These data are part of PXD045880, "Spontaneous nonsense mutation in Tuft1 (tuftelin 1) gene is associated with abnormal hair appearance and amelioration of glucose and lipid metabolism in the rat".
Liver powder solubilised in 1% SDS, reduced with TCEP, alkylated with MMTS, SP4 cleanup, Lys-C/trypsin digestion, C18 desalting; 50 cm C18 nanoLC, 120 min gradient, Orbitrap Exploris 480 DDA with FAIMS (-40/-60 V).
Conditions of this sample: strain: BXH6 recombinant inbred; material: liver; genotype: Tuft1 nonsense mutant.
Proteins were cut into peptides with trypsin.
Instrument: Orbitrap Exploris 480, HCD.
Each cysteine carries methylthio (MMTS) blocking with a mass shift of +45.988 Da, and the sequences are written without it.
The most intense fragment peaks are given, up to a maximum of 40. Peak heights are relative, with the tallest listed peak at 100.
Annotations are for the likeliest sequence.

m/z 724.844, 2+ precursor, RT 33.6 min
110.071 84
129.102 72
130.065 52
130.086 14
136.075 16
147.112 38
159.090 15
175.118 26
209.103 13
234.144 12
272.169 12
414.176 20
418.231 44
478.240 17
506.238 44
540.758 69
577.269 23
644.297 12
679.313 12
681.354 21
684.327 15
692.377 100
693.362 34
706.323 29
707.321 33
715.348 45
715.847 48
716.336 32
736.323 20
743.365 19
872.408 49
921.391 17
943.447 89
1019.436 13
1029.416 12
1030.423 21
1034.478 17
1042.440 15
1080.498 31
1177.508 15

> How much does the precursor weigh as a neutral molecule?
The neutral mass is 1447.673 Da, from (m/z − 1.00728) × 2.

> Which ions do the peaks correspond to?
110.071: imm. H
175.118: y(1)
209.103: HA internal
272.169: y(2)
478.240: a(5)
506.238: b(5)
540.758: y(9)^2+
577.269: b(6)
644.297: y(5)
706.323: b(7)
716.336: prec-NH3^2+
743.365: y(6)
872.408: y(7)
943.447: y(8)
1080.498: y(9)
1177.508: b(11)

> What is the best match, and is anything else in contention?
[Gln->pyro-Glu]-QGTVHAEVEENPR - 0.99

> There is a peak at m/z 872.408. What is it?
The ion y(7) accounts for m/z 872.408: the last 7 residues (EVEENPR), charge 1+.